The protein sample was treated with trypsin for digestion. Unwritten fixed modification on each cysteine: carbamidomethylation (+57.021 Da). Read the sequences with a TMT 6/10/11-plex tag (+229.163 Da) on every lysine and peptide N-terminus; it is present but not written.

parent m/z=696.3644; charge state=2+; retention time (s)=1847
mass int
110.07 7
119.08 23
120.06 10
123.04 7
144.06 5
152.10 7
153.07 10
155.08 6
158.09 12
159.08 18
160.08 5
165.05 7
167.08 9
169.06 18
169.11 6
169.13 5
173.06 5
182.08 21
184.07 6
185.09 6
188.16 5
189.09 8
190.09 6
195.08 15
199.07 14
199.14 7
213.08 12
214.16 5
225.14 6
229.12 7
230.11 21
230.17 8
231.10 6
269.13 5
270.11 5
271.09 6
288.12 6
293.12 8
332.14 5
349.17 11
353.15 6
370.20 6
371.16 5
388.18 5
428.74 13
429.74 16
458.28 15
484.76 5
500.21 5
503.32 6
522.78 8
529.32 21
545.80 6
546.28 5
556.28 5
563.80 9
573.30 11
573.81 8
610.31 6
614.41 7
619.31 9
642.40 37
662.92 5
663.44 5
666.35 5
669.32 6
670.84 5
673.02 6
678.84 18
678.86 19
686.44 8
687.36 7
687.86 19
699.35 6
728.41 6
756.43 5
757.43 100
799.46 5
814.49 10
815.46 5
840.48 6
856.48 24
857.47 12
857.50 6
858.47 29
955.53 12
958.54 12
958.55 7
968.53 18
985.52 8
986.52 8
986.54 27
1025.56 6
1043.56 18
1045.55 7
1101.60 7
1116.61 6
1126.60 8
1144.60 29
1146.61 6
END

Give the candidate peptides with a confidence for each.
* DLALDTQGTQT 0.99

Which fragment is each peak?
- b5, 757.43
- b4, 642.40
- b9, 1144.60
- b6, 858.47
- b7, 986.54
- b3, 529.32
- y2-H2O, 230.11
- p-NH3++, 687.86
- b7-H2O, 968.53
- b8, 1043.56
- b2, 458.28
- a7, 958.54
- y3, 349.17
- tag ion, 230.17
- b9-H2O, 1126.60
- a4, 614.41
- p-H2O++, 687.36
- b6-H2O, 840.48
- y2-NH3, 231.10
- a9, 1116.61
- y4-H2O, 388.18
- y3-NH3, 332.14

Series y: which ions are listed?
y3.